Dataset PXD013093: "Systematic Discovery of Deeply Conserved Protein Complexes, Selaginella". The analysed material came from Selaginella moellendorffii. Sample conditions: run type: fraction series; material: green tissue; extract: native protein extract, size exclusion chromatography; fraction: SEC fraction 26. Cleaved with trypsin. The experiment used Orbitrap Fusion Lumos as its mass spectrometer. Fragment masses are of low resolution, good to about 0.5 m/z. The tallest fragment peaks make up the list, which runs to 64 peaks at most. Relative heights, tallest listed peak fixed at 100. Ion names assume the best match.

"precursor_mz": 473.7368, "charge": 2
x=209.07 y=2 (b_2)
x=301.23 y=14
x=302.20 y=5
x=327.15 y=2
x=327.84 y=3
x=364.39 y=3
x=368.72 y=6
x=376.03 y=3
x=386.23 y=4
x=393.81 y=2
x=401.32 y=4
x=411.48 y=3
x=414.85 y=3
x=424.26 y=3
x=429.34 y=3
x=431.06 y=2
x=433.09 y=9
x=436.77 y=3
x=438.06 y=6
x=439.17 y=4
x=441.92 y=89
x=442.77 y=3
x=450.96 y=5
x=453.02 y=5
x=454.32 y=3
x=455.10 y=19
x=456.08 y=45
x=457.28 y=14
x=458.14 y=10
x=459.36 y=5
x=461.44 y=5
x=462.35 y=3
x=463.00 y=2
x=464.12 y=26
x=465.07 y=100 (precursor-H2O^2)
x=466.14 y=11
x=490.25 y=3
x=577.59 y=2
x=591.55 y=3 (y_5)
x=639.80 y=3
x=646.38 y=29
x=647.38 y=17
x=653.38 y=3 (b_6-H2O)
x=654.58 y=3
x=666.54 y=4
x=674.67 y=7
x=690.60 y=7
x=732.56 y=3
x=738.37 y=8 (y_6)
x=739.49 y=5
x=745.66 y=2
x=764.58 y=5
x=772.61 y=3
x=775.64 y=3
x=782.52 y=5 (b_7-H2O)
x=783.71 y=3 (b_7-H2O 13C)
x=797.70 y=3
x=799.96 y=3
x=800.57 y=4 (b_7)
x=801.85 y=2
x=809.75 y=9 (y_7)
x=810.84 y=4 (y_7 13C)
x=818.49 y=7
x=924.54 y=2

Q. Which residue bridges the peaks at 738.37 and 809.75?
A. The two peaks differ by 71.38; this matches alanine (A), residue mass 71.04.

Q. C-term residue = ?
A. Lysine [K].

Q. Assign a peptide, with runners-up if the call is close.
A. HAM[Oxidation]TLTEK (confident)

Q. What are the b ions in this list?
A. b2 and b7.

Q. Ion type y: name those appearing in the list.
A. y5, y6 and y7.

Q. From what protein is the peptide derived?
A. Aconitase/3-isopropylmalate dehydratase large subunit alpha/beta/alpha domain-containing protein (SELMODRAFT_439578, D8R661), residues 42 to 49 (not unique: other genes encoding it, 1).

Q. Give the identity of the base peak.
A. At m/z 465.07 the ion is precursor-H2O^2, which denotes the whole peptide after loss of water.